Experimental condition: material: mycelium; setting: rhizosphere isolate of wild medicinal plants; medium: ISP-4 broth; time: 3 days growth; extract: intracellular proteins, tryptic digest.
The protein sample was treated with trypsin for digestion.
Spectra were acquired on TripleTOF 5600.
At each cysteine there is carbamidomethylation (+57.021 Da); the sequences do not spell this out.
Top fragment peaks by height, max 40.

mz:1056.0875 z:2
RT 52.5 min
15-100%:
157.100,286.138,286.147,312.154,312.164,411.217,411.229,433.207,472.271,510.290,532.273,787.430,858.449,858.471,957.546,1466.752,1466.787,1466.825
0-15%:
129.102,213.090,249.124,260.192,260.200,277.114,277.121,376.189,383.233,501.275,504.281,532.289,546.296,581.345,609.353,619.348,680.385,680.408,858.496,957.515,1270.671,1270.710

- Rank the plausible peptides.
  GVEFVLPVDVVVAPAFPDLK
Reliability: 99%

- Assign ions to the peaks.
  260.200	y2
472.271	y4
619.348	y5
787.430	y7
858.471	y8
957.546	y9
1270.710	y12
1466.825	y14
157.100	b2
286.138	b3
433.207	b4
532.273	b5
129.102	a2
504.281	a5
312.154	int. PVD
376.189	int. VEF
510.290	int. PVDVV